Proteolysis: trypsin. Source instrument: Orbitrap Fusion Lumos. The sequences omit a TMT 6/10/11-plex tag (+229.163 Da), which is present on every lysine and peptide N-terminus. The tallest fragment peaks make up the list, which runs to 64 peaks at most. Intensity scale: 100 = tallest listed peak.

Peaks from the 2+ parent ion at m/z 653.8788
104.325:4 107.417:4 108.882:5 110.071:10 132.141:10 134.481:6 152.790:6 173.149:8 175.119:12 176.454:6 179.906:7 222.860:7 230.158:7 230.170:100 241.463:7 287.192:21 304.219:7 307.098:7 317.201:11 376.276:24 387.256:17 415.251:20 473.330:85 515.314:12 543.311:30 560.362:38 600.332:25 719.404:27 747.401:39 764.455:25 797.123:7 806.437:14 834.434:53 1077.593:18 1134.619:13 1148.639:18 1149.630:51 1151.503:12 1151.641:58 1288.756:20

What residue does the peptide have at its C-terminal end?
Lysine, i.e. K.

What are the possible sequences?
GQQGFSPK [0.99]

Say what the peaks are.
y(1) = 376.276, y(2) = 473.330, y(3) = 560.362, y(5) = 764.455, b(1) = 287.192, b(2) = 415.251, b(3) = 543.311, b(4) = 600.332, b(5) = 747.401, b(6) = 834.434, a(2) = 387.256, a(3) = 515.314, a(5) = 719.404, a(6) = 806.437, intact tag = 230.170

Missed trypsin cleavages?
Missed sites: 0.

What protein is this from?
Kinesin-like protein KIF15 (KIF15, A0A8C0T7E2), residues 598 to 605.